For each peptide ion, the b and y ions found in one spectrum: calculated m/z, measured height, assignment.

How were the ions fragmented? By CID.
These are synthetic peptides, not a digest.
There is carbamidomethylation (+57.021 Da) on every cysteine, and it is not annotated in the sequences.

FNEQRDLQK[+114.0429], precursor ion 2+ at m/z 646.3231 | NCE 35
• 261.1557: 55% [y1+]
• 262.1186: 14% [b2+]
• 309.1663: 2% [y4++]
• 389.2143: 18% [y2+]
• 391.1612: 7% [b3+]
• 451.2462: 2% [y6++]
• 452.2196: 1% [b7++]
• 502.2984: 25% [y3+]
• 515.7675: 16% [y7++]
• 516.2489: 13% [b8++]
• 519.2198: 8% [b4+]
• 572.7889: 16% [y8++]
• 617.3253: 30% [y4+]
• 675.3209: 12% [b5+]
• 773.4265: 12% [y5+]
• 790.3478: 31% [b6+]
• 901.4850: 17% [y6+]
• 903.4319: 40% [b7+]
• 1030.5276: 30% [y7+]
• 1031.4905: 100% [b8+]
• 1144.5706: 19% [y8+]

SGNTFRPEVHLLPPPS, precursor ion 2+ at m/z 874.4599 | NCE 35
• 300.1554: 8% [y3+]
• 397.2082: 43% [y4+]
• 510.2922: 5% [y5+]
• 563.2755: 2% [b10++]
• 619.8174: 3% [b11++]
• 623.3763: 6% [y6+]
• 663.3209: 2% [b6+]
• 676.3595: 6% [b12++]
• 724.8859: 5% [b13++]
• 760.4352: 2% [y7+]
• 773.4122: 4% [b14++]
• 821.9387: 2% [b15++]
• 859.5036: 1% [y8+]
• 889.4163: 2% [b8+]
• 988.5462: 3% [y9+]
• 1125.5436: 2% [b10+]
• 1238.6277: 5% [b11+]
• 1351.7117: 100% [b12+]
• 1448.7645: 2% [b13+]

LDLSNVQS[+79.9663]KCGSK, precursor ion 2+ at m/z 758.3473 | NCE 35
• 229.1183: 1% [b2+]
• 234.1448: 2% [y2+]
• 291.1663: 6% [y3+]
• 342.2024: 5% [b3+]
• 373.6488: 2% [y6++]
• 429.2344: 3% [b4+]
• 437.6781: 23% [y7++]
• 451.1969: 20% [y4+]
• 487.2123: 4% [y8++]
• 543.2773: 7% [b5+]
• 544.2337: 11% [y9++]
• 579.2919: 24% [y5+]
• 587.7498: 16% [y10++]
• 613.2678: 3% [b10++]
• 642.3457: 21% [b6+]
• 644.2917: 100% [y11++]
• 685.2945: 5% [b12++]
• 701.8052: 11% [y12++]
• 746.2903: 12% [y6+]
• 770.4043: 4% [b7+]
• 874.3488: 4% [y7+]
• 937.4026: 1% [b8+]
• 973.4172: 10% [y8+]
• 1065.4976: 4% [b9+]
• 1087.4602: 7% [y9+]
• 1174.4922: 5% [y10+]
• 1225.5283: 4% [b10+]
• 1282.5497: 2% [b11+]
• 1287.5763: 1% [y11+]
• 1369.5818: 2% [b12+]

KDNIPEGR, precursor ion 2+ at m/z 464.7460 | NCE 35
• 175.1190: 3% [y1+]
• 229.6215: 9% [y4++]
• 244.1292: 14% [b2+]
• 286.1635: 13% [y5++]
• 343.1850: 4% [y6++]
• 358.1721: 11% [b3+]
• 400.6985: 6% [y7++]
• 458.2358: 4% [y4+]
• 471.2562: 5% [b4+]
• 568.3090: 3% [b5+]
• 571.3198: 20% [y5+]
• 685.3628: 20% [y6+]
• 754.3730: 2% [b7+]
• 800.3897: 100% [y7+]